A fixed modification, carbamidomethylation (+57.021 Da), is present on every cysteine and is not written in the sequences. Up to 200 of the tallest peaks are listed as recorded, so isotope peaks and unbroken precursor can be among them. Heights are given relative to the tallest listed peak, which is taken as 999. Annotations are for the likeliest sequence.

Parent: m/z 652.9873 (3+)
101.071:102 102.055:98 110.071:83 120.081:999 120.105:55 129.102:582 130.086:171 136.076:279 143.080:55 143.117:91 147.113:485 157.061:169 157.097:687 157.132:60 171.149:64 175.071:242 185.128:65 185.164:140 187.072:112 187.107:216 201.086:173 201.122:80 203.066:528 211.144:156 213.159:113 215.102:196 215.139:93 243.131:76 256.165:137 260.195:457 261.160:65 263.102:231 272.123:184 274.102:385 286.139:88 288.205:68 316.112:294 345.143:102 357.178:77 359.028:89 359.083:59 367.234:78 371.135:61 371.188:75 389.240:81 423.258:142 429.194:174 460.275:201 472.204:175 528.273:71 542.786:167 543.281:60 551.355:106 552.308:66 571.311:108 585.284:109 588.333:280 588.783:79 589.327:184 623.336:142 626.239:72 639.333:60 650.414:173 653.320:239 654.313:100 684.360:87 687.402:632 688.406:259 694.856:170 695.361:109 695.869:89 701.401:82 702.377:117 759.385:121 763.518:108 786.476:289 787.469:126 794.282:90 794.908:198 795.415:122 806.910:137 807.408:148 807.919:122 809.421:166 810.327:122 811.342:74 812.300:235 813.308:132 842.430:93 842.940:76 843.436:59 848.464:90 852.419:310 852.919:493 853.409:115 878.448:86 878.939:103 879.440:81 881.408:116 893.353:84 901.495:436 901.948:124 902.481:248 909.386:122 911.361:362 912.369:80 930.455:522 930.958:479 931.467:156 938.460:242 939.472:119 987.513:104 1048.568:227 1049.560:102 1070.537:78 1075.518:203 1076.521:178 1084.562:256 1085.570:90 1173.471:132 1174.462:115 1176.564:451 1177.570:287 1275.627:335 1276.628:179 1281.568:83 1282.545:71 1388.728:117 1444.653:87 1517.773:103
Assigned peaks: 147.113 y_1, 260.195 y_2, 389.240 y_3, 460.275 y_4, 588.333 y_5, 687.402 y_6, 786.476 y_7, 901.495 y_8, 1048.568 y_9, 806.910 y_15(2+), 842.430 y_16(2+), 203.066 b_2, 274.102 b_3, 345.143 b_4, 810.327 b_9, 909.386 b_10, 129.102 y_1-H2O, 130.086 y_1-NH3, 571.311 y_5-NH3, 175.071 a_2, 101.071 imm. Q, 102.055 imm. E, 120.081 imm. F, 688.406 y_6+i, 807.408 y_15(2+)+i
Peptide: SDAASAVDAVFDVVQAELK + a sodium ion in place of a proton (+21.982 Da) (site open) (prob. 0.90)

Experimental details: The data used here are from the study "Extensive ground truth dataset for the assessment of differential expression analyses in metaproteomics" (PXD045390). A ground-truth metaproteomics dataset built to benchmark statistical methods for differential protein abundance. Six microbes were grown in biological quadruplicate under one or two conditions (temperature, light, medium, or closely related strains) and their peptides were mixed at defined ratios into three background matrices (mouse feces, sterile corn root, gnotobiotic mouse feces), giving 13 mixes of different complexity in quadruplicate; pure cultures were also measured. The proteins underwent trypsin digestion. The instrument was Orbitrap Exploris 480, and the fragmentation method was HCD.